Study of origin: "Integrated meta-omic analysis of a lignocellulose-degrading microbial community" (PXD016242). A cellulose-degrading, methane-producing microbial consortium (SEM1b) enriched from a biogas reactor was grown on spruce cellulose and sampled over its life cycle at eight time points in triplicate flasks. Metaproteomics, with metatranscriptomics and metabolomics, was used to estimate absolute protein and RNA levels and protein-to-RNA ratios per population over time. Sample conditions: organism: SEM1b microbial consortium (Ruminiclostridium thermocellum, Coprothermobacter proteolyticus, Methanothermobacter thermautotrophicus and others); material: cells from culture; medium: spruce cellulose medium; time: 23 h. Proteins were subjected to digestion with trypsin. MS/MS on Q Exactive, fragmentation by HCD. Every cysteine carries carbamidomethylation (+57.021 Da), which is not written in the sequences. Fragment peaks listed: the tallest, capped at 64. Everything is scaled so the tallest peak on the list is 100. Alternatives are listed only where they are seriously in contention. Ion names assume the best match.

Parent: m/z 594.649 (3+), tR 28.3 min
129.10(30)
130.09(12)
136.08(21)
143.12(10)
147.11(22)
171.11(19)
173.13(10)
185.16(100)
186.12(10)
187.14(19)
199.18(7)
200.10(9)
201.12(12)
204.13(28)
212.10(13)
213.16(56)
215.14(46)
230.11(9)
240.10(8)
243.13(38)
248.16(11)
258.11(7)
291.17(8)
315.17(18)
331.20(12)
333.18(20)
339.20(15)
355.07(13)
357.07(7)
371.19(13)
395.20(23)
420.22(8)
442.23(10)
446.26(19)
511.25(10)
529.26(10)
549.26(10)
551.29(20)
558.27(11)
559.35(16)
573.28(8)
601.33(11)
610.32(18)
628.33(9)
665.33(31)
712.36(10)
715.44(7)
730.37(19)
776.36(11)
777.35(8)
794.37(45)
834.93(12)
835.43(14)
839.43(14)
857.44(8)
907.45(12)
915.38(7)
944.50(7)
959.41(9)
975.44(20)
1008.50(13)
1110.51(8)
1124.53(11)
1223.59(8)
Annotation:
y1	147.11
y2	204.13
y3	333.18
y4	446.26
y5	559.35
y7	715.44
y16(2+)	834.93
b2	171.11
b11	1124.53
b12	1223.59
y1-H2O	129.10
y1-NH3	130.09
y2-H2O	186.12
y3-H2O	315.17
a2	143.12
y16(2+)+i	835.43
Best match: LGATLHETEDGVIIEGK (confident, 99%)
Theoretical neutral mass: 1780.9207 Da | Explained intensity: 24% | Backbone bonds with an ion: 9 of 16 | Precursor neutral mass: 1780.925 Da